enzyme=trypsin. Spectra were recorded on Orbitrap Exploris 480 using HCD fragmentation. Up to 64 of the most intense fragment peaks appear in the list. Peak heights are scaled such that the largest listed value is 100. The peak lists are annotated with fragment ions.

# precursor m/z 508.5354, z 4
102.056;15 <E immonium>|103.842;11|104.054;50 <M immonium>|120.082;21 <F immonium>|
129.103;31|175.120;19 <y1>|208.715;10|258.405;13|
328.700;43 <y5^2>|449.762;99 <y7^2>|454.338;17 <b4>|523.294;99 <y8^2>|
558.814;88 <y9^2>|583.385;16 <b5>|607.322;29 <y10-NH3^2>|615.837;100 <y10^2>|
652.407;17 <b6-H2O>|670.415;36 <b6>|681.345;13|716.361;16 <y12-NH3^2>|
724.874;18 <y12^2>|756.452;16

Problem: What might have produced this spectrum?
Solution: KLLVESMNAFLEPIRDR (prob. 99%)

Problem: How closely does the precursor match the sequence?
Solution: Compared with the calculated m/z (508.5318), the error amounts to +7.0 ppm.

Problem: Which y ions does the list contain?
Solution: y1, y5, y7, y8, y9, y10 and y12.

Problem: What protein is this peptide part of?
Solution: Tryptophan--tRNA ligase (trpS, A0A4P6HIJ7, Solidesulfovibrio carbinolicus), residues 278 to 294.

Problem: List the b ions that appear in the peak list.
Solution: b4, b5 and b6.